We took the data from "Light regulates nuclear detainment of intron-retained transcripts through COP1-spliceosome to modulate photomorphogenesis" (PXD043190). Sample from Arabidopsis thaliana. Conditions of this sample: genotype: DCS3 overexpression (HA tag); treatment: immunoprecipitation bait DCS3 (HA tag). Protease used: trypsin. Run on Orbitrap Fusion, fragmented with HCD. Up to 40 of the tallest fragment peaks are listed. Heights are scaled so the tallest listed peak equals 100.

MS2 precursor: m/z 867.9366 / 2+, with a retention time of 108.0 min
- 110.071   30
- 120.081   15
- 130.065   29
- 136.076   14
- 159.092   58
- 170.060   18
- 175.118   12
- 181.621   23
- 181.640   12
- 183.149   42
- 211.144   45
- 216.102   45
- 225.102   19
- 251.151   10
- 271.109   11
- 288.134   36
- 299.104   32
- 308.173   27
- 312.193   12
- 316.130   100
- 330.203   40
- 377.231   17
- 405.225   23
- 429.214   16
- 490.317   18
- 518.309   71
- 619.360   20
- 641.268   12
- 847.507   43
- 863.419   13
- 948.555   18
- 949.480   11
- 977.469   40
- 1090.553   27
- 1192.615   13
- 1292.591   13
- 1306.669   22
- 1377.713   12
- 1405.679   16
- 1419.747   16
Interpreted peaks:
330.203 → y3 +PLT
847.507 → y8
948.555 → y9 +T
1192.615 → y11 +DE
1306.669 → y12 +N
1419.747 → y13 +L
316.130 → b2 +WE
429.214 → b3 +L
1292.591 → b11
1405.679 → b12 +L
312.193 → y3-H2O
619.360 → y6-H2O
288.134 → a2
183.149 → internal PL-CO
211.144 → internal PL
251.151 → internal HL
308.173 → internal LGH
405.225 → internal PLGH
518.309 → internal PLGHL
110.071 → immonium H
159.092 → immonium W
Possible peptides: {"WELNDETPLGHLPLT": "confident"}
PTMs: none
Molecular formula: C79H119N19O25
Calculated mass: 1733.8625 Da
Explained intensity: 64%
Species: Arabidopsis thaliana
Measured neutral mass: 1733.859 Da
Cleavage: one end was not made by the enzyme
Stretches of unproven order: W1-E2, D5-E6, P8-H11, P13-T15